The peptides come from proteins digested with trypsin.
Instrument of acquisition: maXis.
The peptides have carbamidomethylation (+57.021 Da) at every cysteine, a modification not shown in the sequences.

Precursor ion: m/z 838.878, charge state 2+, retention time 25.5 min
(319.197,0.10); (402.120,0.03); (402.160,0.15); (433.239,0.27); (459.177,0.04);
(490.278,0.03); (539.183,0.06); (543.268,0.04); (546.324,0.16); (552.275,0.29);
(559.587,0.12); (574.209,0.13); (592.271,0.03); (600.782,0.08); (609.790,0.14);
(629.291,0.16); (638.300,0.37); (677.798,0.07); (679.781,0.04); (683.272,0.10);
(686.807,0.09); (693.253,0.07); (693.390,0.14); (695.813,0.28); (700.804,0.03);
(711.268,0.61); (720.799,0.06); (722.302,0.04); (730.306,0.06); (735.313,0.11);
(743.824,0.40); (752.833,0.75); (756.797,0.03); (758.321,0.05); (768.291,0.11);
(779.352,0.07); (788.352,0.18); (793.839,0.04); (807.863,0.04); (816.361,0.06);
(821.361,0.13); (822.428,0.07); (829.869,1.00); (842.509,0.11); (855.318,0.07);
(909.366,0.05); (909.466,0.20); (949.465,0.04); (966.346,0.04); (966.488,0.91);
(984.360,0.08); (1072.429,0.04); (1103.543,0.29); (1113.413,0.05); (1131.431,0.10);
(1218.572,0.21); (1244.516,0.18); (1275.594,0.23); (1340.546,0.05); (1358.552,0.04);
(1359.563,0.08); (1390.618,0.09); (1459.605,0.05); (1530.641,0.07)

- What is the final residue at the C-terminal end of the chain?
  Lysine [K].

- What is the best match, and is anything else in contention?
  TANDGDHGSEFLNTAK, secure

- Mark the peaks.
  y3 = 319.197, b4 = 402.160, y4 = 433.239, b5 = 459.177, y10-18^2 = 543.268, y5 = 546.324, y10^2 = 552.275, b6 = 574.209, y11-18^2 = 600.782, y11^2 = 609.790, y12-18^2 = 629.291, y12^2 = 638.300, b13^2 = 679.781, a7 = 683.272, y13-18^2 = 686.807, b7-18 = 693.253, y6 = 693.390, y13^2 = 695.813, b7 = 711.268, b14^2 = 730.306, y14-18^2 = 743.824, y14^2 = 752.833, b8 = 768.291, y15-18^2 = 779.352, y15^2 = 788.352, y7 = 822.428, parent-18^2 = 829.869, b9 = 855.318, y8 = 909.466, y9-17 = 949.465, b10-18 = 966.346, y9 = 966.488, b10 = 984.360, y10 = 1103.543, b11-18 = 1113.413, b11 = 1131.431, y11 = 1218.572, b12 = 1244.516, y12 = 1275.594, b13-18 = 1340.546, b13 = 1358.552, y13 = 1390.618, b14 = 1459.605, b15 = 1530.641

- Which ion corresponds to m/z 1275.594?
  m/z 1275.594 corresponds to y12, i.e. the last 12 residues (GDHGSEFLNTAK), charge 1+.

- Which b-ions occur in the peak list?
  b4, b5, b6, b7, b8, b9, b10, b11, b12, b13, b14 and b15.

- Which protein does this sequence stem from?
  Kinetochore-associated protein KNL-2 homolog (KNL2, F4KCE9), residues 207 to 222 (not unique: other genes encoding it, 4).